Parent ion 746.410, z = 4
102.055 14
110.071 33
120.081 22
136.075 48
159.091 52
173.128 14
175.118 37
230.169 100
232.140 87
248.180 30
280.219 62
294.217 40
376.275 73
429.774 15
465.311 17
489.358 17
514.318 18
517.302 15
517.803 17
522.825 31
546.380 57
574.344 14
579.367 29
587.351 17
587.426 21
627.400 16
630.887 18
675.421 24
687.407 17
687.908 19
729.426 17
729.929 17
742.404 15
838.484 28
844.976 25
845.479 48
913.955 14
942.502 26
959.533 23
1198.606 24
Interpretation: [+229.1629]-K[+229.1629]PSSVSLWSLEQPFSIELIEGR, carrying a sodium ion in place of a proton (+21.982 Da) at an undetermined site
Assignment confidence: possible, 40%
Precursor neutral mass: 2981.611 Da
Peak assignments:
y1+ 175.118
y2+ 232.140
y5+ 587.351
y21++ 1198.606
b1+ 587.426
b1++ 294.217
b4++ 429.774
b6++ 522.825
b7++ 579.367
E immonium 102.055
F immonium 120.081
W immonium 159.091
whole tag 230.169

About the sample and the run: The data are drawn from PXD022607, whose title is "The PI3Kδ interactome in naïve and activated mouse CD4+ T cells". Species of origin: Mus musculus. Sample conditions: material: CD4+ T cell blasts; extract: streptavidin affinity purification; mixed: p110δ-AviTag vs control pull-down, unstimulated vs TCR-stimulated. Peptides were generated by digestion with trypsin. Spectra were acquired by HCD fragmentation; the instrument was Q Exactive Plus.